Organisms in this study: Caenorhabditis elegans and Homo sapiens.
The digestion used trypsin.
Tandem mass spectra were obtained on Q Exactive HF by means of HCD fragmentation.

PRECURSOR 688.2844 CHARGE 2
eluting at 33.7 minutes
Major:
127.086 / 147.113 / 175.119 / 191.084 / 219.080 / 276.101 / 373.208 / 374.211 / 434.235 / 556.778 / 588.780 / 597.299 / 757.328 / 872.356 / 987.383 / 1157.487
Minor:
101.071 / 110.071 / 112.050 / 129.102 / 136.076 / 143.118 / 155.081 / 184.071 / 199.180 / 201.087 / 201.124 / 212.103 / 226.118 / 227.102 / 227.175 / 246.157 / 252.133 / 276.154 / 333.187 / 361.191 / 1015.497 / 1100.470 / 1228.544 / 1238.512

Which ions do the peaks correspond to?
219.080 = b2, 191.084 = a2, 987.383 = y8, 1157.487 = y10, 872.356 = y7, 757.328 = y6, 276.101 = b3, 175.119 = y1, 597.299 = y5, 434.235 = y4, 333.187 = y3, 136.076 = immonium Y, 155.081 = b2-CH4SO, 1100.470 = y9, 212.103 = b3-CH4SO, 246.157 = y2

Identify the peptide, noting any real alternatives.
M[Oxidation]AGIDDC[Carbamidomethyl]YTSAR (confidence 0.99)

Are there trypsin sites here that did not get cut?
The peptide contains none.

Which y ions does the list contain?
y1, y2, y3, y4, y5, y6, y7, y8, y9 and y10.

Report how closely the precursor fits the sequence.
The calculated m/z comes out at 688.2845, for an error of -0.1 ppm.